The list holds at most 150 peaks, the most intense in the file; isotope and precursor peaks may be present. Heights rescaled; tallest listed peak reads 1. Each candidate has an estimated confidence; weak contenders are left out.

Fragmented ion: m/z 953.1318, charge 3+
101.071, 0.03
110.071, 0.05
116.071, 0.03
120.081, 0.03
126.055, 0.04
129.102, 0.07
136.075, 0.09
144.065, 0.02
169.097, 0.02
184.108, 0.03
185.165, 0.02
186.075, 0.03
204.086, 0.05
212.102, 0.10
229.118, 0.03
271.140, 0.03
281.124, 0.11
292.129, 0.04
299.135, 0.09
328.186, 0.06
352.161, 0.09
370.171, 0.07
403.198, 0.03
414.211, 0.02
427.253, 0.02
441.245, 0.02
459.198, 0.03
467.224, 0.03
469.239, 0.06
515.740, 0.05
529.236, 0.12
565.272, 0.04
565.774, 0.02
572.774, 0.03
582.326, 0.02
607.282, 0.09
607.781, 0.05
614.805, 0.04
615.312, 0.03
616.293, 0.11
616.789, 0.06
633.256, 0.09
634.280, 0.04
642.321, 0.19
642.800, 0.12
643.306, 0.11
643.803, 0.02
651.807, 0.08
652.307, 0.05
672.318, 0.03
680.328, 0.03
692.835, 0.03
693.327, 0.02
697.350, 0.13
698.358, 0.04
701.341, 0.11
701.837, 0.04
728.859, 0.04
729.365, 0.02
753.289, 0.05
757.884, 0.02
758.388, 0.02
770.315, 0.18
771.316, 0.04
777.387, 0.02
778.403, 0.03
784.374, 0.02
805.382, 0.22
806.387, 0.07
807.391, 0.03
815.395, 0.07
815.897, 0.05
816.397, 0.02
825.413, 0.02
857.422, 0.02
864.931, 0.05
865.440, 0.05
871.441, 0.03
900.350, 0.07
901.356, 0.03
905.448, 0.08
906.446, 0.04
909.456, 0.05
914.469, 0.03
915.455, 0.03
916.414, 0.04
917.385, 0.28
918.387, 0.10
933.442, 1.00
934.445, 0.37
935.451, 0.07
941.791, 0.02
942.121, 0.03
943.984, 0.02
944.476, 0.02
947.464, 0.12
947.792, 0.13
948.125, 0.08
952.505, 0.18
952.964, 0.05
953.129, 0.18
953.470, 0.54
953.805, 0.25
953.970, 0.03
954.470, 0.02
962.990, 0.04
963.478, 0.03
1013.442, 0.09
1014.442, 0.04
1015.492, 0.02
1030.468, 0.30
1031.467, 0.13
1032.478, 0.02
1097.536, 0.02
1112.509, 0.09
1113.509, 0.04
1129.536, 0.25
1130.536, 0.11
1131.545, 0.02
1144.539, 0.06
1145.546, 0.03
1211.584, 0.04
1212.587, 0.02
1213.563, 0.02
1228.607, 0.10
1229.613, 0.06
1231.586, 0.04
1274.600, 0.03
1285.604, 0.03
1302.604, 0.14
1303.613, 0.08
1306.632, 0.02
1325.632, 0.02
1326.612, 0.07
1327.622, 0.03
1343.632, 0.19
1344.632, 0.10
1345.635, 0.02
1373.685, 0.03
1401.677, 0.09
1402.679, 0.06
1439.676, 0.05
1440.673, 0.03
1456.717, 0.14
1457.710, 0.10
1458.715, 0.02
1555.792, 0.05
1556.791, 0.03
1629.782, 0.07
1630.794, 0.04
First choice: RQEDIYQPNSAVLDVVIFHRDDNN
Chance of being right: 0.99
Could also be: none
Modified residues: none; Elemental formula: C123H189N37O42; Precursor error: -1.9 ppm; Backbone bonds with an ion: 16 of 23; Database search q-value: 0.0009; Protein match: Allergen Cr-PI (LOC103514781, A0A1S4EI64); Neutral mass: 2856.374 Da; Residues the ladder does not order: R1-E3, P8-N9, R20-N24
Interpreted peaks:
| m/z | ion |
|---|---|
| 101.071 | Imm-Q |
| 110.071 | Imm-H |
| 120.081 | Imm-F |
| 136.075 | Imm-Y |
| 184.108 | internal PN-CO |
| 212.102 | internal PN |
| 229.118 | internal DI |
| 281.124 | internal PNS-H2O |
| 292.129 | internal YQ |
| 299.135 | internal PNS |
| 328.186 | internal VLD |
| 370.171 | internal PNSA |
| 403.198 | b6++ |
| 414.211 | b3+ |
| 427.253 | internal VLDV |
| 459.198 | y7++ |
| 467.224 | b7++ |
| 469.239 | internal PNSAV |
| 515.740 | y8++ |
| 529.236 | b4+ |
| 565.272 | y9++ |
| 565.774 | y9++ isotope |
| 572.774 | b9++ |
| 582.326 | internal PNSAVL |
| 607.282 | b10-H2O++ |
| 607.781 | b10-H2O++ isotope |
| 614.805 | y10++ |
| 615.312 | y10++ isotope |
| 616.293 | b10++ |
| 616.789 | b10++ isotope |
| 633.256 | y5+ |
| 642.321 | b5+ |
| 642.800 | b11-H2O++ |
| 643.306 | b11-H2O++ isotope |
| 643.803 | b11-H2O++ 2nd isotope |
| 651.807 | b11++ |
| 652.307 | b11++ isotope |
| 672.318 | y11++ |
| 692.835 | b12-NH3++ |
| 701.341 | b12++ |
| 701.837 | b12++ isotope |
| 728.859 | y12++ |
| 729.365 | y12++ isotope |
| 753.289 | y6-NH3+ |
| 757.884 | b13++ |
| 758.388 | b13++ isotope |
| 770.315 | y6+ |
| 771.316 | y6+ isotope |
| 777.387 | a6+ |
| 778.403 | y13++ |
| 805.382 | b6+ |
| 806.387 | b6+ isotope |
| 807.391 | b6+ 2nd isotope |
| 815.395 | b14++ |
| 815.897 | b14++ isotope |
| 816.397 | b14++ 2nd isotope |
| 857.422 | y15++ |
| 864.931 | b15++ |
| 865.440 | b15++ isotope |
| 900.350 | y7-NH3+ |
| 901.356 | y7-NH3+ isotope |
| 905.448 | b16-H2O++ |
| 914.469 | b16++ |
| 916.414 | b7-NH3+ |
| 917.385 | y7+ |
| 918.387 | y7+ isotope |
| 933.442 | b7+ |
| 934.445 | b7+ isotope |
| 935.451 | b7+ 2nd isotope |
| 947.464 | p-NH3+++ |
| 947.792 | p-NH3+++ isotope |
| 948.125 | p-NH3+++ 2nd isotope |
| 953.129 | p+++ |
| 953.470 | p+++ isotope |
| 953.805 | p+++ 2nd isotope |
| 962.990 | y17++ |
| 1013.442 | y8-NH3+ |
| 1014.442 | y8-NH3+ isotope |
| 1030.468 | y8+ |
| 1031.467 | y8+ isotope |
| 1032.478 | y8+ 2nd isotope |
| 1112.509 | y9-NH3+ |
| 1113.509 | y9-NH3+ isotope |
| 1129.536 | y9+ |
| 1130.536 | y9+ isotope |
| 1131.545 | y9+ 2nd isotope |
| 1144.539 | b9+ |
| 1145.546 | b9+ isotope |
| 1211.584 | y10-NH3+ |
| 1212.587 | y10-NH3+ isotope |
| 1213.563 | b10-H2O+ |
| 1228.607 | y10+ |
| 1229.613 | y10+ isotope |
| 1231.586 | b10+ |
| 1302.604 | b11+ |
| 1303.613 | b11+ isotope |
| 1325.632 | y11-H2O+ |
| 1326.612 | y11-NH3+ |
| 1327.622 | y11-NH3+ isotope |
| 1343.632 | y11+ |
| 1344.632 | y11+ isotope |
| 1345.635 | y11+ 2nd isotope |
| 1373.685 | a12+ |
| 1401.677 | b12+ |
| 1402.679 | b12+ isotope |
| 1439.676 | y12-NH3+ |
| 1440.673 | y12-NH3+ isotope |
| 1456.717 | y12+ |
| 1457.710 | y12+ isotope |
| 1458.715 | y12+ 2nd isotope |
| 1555.792 | y13+ |
| 1556.791 | y13+ isotope |
| 1629.782 | b14+ |
| 1630.794 | b14+ isotope |

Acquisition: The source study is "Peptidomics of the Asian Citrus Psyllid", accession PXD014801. Sample from Diaphorina citri. Peptides extracted with phenol, chloroform/methanol or TCA/acetone methods, separated by centrifugal ultrafiltration, desalted, and analysed by high-resolution LC-MS/MS on an Orbitrap Fusion Lumos. The peptides went into the measurement without being digested by a protease. Data acquired on Orbitrap Fusion Lumos.